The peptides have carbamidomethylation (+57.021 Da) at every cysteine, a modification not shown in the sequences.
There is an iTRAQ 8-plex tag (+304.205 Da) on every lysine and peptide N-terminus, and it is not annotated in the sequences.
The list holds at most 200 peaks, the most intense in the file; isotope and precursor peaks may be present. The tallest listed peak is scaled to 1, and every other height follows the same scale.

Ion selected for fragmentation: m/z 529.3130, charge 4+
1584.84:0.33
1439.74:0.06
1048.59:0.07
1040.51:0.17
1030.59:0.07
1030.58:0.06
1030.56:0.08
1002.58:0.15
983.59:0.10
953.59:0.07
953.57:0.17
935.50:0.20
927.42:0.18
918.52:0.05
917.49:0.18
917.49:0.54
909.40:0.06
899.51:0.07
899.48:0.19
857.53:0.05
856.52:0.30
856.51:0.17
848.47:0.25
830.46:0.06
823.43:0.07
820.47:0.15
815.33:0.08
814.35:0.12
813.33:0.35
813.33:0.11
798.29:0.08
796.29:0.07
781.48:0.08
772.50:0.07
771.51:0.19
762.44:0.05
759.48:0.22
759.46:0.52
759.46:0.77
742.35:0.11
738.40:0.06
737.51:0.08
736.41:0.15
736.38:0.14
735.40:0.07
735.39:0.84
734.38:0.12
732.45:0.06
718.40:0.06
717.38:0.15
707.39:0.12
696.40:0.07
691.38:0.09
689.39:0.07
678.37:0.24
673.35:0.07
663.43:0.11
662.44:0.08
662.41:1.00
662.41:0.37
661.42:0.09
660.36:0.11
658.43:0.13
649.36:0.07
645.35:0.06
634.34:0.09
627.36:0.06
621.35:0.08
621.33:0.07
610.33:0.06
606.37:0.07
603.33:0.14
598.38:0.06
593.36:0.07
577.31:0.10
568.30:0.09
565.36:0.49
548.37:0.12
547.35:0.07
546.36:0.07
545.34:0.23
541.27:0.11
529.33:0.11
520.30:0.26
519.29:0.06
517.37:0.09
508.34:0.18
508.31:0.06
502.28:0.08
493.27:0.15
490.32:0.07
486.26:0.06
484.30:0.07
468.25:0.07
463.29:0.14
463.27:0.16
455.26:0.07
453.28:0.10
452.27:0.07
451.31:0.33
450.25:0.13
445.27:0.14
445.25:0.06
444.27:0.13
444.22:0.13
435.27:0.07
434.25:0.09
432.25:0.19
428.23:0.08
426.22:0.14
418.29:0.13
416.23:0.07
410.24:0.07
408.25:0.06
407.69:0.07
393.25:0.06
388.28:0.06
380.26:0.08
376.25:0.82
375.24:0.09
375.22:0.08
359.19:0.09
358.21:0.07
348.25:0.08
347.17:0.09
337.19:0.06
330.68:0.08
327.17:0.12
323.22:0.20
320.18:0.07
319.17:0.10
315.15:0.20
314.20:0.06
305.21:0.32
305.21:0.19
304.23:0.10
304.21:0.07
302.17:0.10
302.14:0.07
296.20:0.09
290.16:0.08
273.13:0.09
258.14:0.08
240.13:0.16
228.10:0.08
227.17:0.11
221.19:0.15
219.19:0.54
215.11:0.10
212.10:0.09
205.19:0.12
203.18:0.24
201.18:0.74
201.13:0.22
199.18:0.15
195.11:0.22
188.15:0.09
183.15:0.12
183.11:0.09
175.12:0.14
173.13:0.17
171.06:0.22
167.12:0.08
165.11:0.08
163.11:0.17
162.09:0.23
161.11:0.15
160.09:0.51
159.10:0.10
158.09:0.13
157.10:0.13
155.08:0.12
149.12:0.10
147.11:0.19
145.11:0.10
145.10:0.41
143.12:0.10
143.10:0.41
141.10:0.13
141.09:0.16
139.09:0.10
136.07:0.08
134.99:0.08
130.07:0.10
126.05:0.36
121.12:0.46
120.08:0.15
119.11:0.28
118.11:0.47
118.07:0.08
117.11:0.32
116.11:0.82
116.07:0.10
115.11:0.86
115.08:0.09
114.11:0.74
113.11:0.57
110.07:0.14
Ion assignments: 113.11 is reporter ion, 114.11 is reporter ion, 115.11 is reporter ion, 116.11 is reporter ion, 117.11 is reporter ion, 118.11 is reporter ion, 119.11 is reporter ion, 121.12 is reporter ion, 212.10 is int(PGG), 240.13 is int(GLS-H2O), 258.14 is int(GLS), 305.21 is cleaved tag, 314.20 is int(LSL), 348.25 is a1+, 376.25 is b1+, 445.27 is b2-H2O+, 451.31 is y1+, 463.27 is b2+, 502.28 is b3-H2O+, 508.34 is y2+, 520.30 is b3+, 547.35 is y3-H2O+, 565.36 is y3+, 593.36 is a4+, 603.33 is b4-H2O+, 621.35 is b4+, 660.36 is b5-H2O+, 662.41 is y4+, 678.37 is b5+, 717.38 is b6-H2O+, 735.39 is b6+, 759.46 is y5+, 820.47 is a7+, 830.46 is b7-H2O+, 848.47 is b7+, 856.52 is y6+, 917.49 is b8-H2O+, 935.50 is b8+, 953.57 is y7+, 1030.58 is b9-H2O+, 1048.59 is b9+
Assignment: ASGTGGLSLLPPPPGGK
ID confidence: 0.99
Could also be: -
Mods: only the fixed ones | Share of listed intensity explained: 37% | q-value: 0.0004 | From protein: Adaptin ear-binding coat-associated protein 1 (Necap1, Q9CR95) | Protein positions: 178-194 | Measured neutral mass: 2113.223 Da | Residues the ladder does not order: none

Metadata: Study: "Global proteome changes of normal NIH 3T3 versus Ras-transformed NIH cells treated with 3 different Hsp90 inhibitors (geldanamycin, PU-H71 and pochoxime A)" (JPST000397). Sample origin: Mus musculus. Sample details: material: cultured fibroblast cells; time: 24 h treatment; medium: DMEM with 10% fetal bovine serum; mixed in run: normal NIH-3T3 and Ras-transformed NIH-3T3 cells treated with vehicle (DMSO), geldanamycin, PU-H71 or pochoxime A. The proteins underwent trypsin digestion. Recorded on TripleTOF 5600.